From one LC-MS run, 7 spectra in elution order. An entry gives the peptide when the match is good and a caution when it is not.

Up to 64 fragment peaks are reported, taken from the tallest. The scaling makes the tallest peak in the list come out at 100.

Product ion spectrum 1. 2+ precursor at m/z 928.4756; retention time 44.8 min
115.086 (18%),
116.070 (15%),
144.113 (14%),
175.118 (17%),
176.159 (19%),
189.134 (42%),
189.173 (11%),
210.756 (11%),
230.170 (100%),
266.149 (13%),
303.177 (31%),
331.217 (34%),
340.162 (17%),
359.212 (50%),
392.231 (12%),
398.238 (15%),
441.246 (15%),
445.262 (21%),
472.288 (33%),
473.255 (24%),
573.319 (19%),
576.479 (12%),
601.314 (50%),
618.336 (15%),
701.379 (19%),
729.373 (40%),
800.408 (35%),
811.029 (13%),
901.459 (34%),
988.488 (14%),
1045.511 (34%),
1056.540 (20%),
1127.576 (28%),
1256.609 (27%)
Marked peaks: 189.134 [y1], 230.170 [whole tag], 331.217 [a1], 340.162 [PNQ internal], 359.212 [b1], 445.262 [a2], 472.288 [y4], 473.255 [b2], 573.319 [a3], 601.314 [b3], 701.379 [a4], 729.373 [b4], 800.408 [b5], 901.459 [b6], 988.488 [b7], 1045.511 [b8], 1056.540 [y10], 1127.576 [y11], 1256.609 [b10]
Best candidate: (tmt)-ENQQATSGPNQPSVR(me) - 85%

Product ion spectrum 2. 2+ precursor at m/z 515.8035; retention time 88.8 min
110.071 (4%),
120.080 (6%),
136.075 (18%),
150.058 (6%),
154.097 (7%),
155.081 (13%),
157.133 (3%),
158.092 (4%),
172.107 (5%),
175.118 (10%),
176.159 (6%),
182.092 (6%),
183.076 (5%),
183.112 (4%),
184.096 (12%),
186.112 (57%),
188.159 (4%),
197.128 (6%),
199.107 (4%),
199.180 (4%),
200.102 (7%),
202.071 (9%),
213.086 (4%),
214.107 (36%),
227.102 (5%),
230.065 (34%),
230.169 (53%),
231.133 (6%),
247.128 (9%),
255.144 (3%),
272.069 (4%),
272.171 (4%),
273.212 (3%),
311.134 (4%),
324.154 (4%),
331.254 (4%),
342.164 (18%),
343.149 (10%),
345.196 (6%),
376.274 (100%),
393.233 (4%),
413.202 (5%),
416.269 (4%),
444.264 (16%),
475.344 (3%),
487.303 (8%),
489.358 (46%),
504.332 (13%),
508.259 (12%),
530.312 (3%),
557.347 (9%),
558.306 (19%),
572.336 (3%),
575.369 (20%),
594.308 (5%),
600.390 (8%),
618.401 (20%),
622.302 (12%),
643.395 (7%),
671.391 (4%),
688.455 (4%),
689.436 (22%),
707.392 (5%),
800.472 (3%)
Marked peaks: 158.092 [y1-17], 175.118 [y1], 230.169 [whole tag], 255.144 [y2-17], 272.171 [y2], 530.312 [a3], 558.306 [b3], 643.395 [a4], 671.391 [b4]
Best candidate: (tmt)-EQALSPR via the M+1 peak - 40%

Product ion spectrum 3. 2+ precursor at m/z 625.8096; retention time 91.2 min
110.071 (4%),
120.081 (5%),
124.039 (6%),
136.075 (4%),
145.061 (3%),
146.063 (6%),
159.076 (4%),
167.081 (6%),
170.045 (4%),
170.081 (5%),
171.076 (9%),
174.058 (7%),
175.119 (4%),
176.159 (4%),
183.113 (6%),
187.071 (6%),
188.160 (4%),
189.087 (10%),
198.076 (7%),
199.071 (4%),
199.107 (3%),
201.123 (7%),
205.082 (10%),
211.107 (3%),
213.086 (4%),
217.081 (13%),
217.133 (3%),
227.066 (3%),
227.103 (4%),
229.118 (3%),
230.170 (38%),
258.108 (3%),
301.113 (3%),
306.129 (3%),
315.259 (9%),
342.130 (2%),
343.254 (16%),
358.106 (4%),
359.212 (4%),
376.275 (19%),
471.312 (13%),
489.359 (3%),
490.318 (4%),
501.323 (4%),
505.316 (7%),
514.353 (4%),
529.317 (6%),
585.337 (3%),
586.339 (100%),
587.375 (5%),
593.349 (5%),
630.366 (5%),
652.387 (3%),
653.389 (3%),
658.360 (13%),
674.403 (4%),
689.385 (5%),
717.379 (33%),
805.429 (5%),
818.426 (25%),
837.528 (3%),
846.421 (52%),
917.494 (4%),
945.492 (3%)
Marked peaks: 183.113 [VT-18 internal], 187.071 [y2-18], 189.087 [TD-28 internal], 199.071 [TD-18 internal], 201.123 [VT internal], 205.082 [y2], 211.107 [EV-18 internal], 217.081 [TD internal], 229.118 [EV internal], 230.170 [whole tag], 306.129 [y3], 315.259 [a1], 343.254 [b1], 471.312 [b2], 586.339 [b3], 689.385 [a4], 717.379 [b4], 818.426 [a5], 846.421 [b5], 917.494 [a6], 945.492 [b6]
Best candidate: (tmt)-LQN(deam)MEVTDA - 99%

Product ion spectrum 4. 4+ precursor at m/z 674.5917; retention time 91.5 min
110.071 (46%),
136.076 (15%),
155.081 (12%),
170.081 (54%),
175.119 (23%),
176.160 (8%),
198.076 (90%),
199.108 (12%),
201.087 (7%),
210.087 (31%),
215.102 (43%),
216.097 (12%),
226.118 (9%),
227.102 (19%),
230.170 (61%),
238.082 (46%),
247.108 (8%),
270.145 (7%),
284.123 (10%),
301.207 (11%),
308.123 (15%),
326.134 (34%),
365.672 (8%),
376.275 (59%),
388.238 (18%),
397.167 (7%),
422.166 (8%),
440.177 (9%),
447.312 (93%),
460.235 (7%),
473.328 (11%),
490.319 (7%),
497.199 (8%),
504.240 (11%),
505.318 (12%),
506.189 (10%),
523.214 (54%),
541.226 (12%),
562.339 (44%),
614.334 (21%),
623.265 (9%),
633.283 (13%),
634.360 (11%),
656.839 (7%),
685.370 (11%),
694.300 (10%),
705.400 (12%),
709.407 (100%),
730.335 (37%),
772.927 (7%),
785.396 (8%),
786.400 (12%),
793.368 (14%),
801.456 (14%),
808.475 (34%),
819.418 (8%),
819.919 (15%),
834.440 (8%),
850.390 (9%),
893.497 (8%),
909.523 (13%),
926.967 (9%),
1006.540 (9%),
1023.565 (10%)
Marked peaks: 175.119 [y1], 230.170 [whole tag], 301.207 [b1], 365.672 [y6(2+)], 388.238 [b2], 504.240 [y4], 614.334 [b4], 633.283 [y5], 656.839 [b11(2+)], 685.370 [b5], 730.335 [y6], 819.418 [b14(2+)], 819.919 [b14(2+) 13C]
Best candidate: (tmt)-ASPEAASTPRDPIDVDLPEEAER via the M+1 peak - 90%

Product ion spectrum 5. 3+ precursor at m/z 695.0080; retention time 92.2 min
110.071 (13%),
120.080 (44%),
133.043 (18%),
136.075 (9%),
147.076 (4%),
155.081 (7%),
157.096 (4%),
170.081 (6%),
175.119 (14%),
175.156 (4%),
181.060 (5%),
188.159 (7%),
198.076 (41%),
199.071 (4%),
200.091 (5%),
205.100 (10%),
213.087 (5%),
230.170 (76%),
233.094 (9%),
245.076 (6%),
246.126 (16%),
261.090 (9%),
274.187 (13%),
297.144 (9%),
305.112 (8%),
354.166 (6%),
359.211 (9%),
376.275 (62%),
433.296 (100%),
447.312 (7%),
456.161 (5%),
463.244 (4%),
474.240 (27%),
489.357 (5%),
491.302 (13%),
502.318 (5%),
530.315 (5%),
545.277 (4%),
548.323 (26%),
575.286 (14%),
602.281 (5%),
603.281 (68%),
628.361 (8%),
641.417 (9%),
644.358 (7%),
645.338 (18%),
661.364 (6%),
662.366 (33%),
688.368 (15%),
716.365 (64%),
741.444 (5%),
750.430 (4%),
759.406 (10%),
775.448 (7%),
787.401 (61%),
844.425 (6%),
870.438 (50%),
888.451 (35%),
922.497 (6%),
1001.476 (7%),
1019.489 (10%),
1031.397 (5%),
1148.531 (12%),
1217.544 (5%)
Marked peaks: 133.043 [imm(C(cam))], 205.100 [TM-28 internal], 230.170 [whole tag], 233.094 [TM internal], 245.076 [DE internal], 261.090 [ME internal], 359.211 [b1], 376.275 [y1], 433.296 [y2], 474.240 [b2], 530.315 [y3-18], 548.323 [y3], 575.286 [a3], 603.281 [b3], 644.358 [y4-18], 645.338 [y4-17], 662.366 [y4], 688.368 [a4], 716.365 [b4], 759.406 [a5], 775.448 [y5], 787.401 [b5], 870.438 [b6-18], 888.451 [b6], 1001.476 [b7-18], 1019.489 [b7], 1148.531 [b8]
Best candidate: (tmt)-EDEIATMEC(cam)INN(deam)GK(tmt) - 99%

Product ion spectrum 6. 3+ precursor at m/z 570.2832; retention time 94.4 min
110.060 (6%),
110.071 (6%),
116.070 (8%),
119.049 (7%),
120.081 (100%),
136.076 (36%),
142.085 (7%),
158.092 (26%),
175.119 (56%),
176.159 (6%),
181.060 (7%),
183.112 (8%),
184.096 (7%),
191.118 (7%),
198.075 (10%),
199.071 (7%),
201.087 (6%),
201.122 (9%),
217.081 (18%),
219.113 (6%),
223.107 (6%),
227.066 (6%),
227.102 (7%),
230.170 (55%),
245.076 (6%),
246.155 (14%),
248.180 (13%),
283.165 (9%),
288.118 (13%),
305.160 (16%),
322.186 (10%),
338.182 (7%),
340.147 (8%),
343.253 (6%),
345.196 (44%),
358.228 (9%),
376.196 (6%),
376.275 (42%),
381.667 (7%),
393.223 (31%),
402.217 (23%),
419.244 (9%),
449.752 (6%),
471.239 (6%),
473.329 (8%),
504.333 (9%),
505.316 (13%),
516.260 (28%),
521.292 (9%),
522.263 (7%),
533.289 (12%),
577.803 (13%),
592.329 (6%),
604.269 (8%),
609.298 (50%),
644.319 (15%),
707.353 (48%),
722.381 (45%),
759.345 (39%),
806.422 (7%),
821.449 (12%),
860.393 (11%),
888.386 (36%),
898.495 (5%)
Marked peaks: 120.081 [imm(F)], 158.092 [y1-17], 175.119 [y1], 183.112 [LS-18 internal], 191.118 [AF-28 internal], 199.071 [SE-18 internal], 201.087 [EA internal], 201.122 [LS internal], 217.081 [SE internal], 219.113 [AF internal], 227.066 [DE-18 internal], 230.170 [whole tag], 245.076 [DE internal], 288.118 [SEA internal], 305.160 [y2-17], 322.186 [y2], 345.196 [b1], 376.196 [y3-17], 393.223 [y3], 402.217 [b2], 516.260 [b3], 522.263 [y4], 609.298 [y5], 644.319 [b4], 722.381 [y6], 759.345 [b5], 821.449 [y7], 860.393 [a6], 888.386 [b6]
Best candidate: (tmt)-N(deam)GNQDEVLSEAFR - 99%

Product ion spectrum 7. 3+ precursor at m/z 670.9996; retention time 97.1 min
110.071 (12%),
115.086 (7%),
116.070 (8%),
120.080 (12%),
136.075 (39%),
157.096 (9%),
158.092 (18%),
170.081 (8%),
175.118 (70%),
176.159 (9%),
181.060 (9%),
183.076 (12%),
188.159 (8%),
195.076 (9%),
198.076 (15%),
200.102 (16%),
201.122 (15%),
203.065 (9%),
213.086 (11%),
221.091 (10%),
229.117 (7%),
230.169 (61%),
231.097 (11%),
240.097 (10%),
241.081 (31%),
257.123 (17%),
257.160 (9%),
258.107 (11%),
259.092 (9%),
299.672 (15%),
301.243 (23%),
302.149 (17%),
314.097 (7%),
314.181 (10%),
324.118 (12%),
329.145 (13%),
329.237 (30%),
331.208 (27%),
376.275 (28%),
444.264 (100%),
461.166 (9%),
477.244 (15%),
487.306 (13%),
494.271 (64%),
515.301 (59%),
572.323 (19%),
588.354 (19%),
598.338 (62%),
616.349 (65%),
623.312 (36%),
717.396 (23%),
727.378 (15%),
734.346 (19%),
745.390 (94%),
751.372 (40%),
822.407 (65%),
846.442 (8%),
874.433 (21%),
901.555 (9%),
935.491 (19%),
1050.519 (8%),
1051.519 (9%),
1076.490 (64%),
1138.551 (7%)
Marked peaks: 136.075 [imm(Y)], 157.096 [GV internal], 158.092 [y1-17], 175.118 [y1], 200.102 [AQ internal], 201.122 [DL-28 internal], 203.065 [SD internal], 213.086 [TE-18 internal], 221.091 [YG internal], 229.117 [DL internal], 230.169 [whole tag], 231.097 [TE internal], 241.081 [EE-18 internal], 257.160 [y2-17], 258.107 [QQ(deam) internal], 259.092 [EE internal], 301.243 [a1], 314.181 [y3-17], 329.145 [AQQ(deam) internal], 329.237 [b1], 331.208 [y3], 444.264 [b2], 477.244 [y4-17], 487.306 [a3], 494.271 [y4], 515.301 [b3], 588.354 [a4], 598.338 [b4-18], 616.349 [b4], 623.312 [y5], 717.396 [a5], 727.378 [b5-18], 734.346 [y6-17], 745.390 [b5], 751.372 [y6], 822.407 [y7], 846.442 [a6], 874.433 [b6], 935.491 [y8], 1050.519 [y9], 1051.519 [y9 13C], 1076.490 [b8]
Best candidate: (tmt)-VDATEESDLAQQ(deam)YGVR - 99%

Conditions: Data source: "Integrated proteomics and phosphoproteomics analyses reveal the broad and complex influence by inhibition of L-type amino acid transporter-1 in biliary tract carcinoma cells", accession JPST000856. The sample derives from Homo sapiens. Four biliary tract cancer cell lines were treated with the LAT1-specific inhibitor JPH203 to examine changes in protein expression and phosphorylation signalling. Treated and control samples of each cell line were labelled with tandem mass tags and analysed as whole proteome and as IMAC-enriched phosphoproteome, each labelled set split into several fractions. Experimental condition: strain: KKU-213; material: biliary tract cancer cells; extract: whole proteome. Proteolysis: trypsin. The instrument in this experiment was Q Exactive.